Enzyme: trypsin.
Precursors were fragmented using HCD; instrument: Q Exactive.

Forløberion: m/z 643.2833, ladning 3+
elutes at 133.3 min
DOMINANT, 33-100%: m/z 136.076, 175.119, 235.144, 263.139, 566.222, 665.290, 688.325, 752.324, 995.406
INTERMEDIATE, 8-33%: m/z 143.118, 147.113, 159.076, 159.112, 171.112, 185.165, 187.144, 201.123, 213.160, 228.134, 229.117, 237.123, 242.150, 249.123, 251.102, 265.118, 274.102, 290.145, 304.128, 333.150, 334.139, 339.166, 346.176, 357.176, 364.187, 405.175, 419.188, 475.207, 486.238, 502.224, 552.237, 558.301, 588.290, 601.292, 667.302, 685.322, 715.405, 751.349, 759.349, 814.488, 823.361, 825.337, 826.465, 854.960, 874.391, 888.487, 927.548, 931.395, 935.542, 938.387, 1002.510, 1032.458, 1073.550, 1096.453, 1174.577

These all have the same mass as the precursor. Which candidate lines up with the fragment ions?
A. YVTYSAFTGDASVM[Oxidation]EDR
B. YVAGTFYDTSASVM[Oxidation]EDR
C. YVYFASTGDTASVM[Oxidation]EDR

YVTYSAFTGDASVM[Oxidation]EDR, choice A.

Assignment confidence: 99%
Assigned peaks:
  175.119 y1
  290.145 y2
  419.188 y3
  566.222 y4
  665.290 y5
  333.150 y5^2
  752.324 y6
  823.361 y7
  938.387 y8
  995.406 y9
  1096.453 y10
  263.139 b2
  364.187 b3
  685.322 b6
  502.224 y4-64
  601.292 y5-64
  688.325 y6-64
  874.391 y8-64
  1032.458 y10-64
  346.176 b3-18
  667.302 b6-18
  235.144 a2
  159.076 int SA
  201.123 int VT
  237.123 int TY-28
  249.123 int FT
  251.102 int YS
  265.118 int TY
  274.102 int TGD
  136.076 immonium Y